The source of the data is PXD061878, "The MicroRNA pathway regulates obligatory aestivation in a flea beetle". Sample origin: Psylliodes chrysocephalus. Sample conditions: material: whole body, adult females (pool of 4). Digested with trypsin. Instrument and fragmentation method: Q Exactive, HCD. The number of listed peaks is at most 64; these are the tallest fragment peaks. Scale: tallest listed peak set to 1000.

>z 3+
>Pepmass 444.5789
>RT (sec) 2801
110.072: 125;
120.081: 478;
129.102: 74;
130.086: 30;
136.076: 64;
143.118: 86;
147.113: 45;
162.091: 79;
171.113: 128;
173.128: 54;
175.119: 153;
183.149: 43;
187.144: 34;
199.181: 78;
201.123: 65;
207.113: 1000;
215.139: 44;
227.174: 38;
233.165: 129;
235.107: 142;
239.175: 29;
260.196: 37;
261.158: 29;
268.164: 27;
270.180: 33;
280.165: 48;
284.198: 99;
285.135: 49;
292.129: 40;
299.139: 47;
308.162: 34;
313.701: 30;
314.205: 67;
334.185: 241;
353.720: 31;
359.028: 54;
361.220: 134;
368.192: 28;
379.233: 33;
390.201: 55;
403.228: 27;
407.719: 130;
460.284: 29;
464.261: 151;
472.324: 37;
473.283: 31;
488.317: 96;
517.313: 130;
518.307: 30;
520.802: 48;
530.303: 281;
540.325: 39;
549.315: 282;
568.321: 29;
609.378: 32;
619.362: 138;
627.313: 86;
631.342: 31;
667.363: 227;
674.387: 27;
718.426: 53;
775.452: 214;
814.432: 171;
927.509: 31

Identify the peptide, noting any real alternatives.
* SFGLIFHGLANR, very strong

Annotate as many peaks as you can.
imm H 110.07, imm F 120.08, int(GL-CO) 143.12, int(GL) 171.11, y1 175.12, int(LI-CO) 199.18, a2 207.11, int(LI) 227.17, int(IF-CO) 233.17, b2 235.11, int(IF) 261.16, int(GLI) 284.20, int(FH) 285.14, b3 292.13, y6²⁺ 334.19, y7²⁺ 407.72, y8²⁺ 464.26, y4 473.28, y9²⁺ 520.80, y5 530.30, y10²⁺ 549.32, y6 667.36, y7 814.43, y8 927.51

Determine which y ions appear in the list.
y1, y4, y5, y6, y7, y8, y9 and y10.

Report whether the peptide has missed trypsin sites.
None.